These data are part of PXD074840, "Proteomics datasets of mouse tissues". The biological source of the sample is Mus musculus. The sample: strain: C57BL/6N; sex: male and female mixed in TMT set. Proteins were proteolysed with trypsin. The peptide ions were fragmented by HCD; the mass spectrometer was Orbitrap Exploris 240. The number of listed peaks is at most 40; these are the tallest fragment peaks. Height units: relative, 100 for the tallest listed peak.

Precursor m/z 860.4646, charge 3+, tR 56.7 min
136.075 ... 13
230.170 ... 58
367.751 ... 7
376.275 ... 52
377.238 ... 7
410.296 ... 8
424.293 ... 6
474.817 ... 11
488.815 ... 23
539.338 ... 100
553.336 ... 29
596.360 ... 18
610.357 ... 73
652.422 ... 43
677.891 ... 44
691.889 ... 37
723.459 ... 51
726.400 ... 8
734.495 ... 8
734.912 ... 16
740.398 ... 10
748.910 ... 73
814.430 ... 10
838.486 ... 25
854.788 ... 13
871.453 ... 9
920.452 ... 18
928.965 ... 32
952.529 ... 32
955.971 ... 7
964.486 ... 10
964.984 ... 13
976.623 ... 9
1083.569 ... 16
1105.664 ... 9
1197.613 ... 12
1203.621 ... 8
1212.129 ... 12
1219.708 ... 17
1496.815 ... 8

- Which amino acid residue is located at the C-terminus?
  K = lysine.

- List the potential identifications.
  1) (tmt)-FK(tmt)LEENYNMNDALYK(tmt) (0.99)

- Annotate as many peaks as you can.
  y1	376.275
y2	539.338
y3	652.422
y4	723.459
y5	838.486
y6	952.529
y7	1083.569
y8	1197.613
b1	377.238
b2	734.495
b2++	367.751
b3++	424.293
b4	976.623
b4++	488.815
b5	1105.664
b5++	553.336
b6	1219.708
b6++	610.357
b7++	691.889
b8	1496.815
b8++	748.910
b9++	814.430
b10++	871.453
b11++	928.965
b12++	964.486
b8-NH3++	740.398
b11-NH3++	920.452
b12-NH3++	955.971
precursor-NH3+++	854.788
immonium Y	136.075
whole tag	230.170
b12++ isotope	964.984

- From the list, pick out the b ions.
  b1, b2, b3, b4, b5, b6, b7, b8, b9, b10, b11 and b12.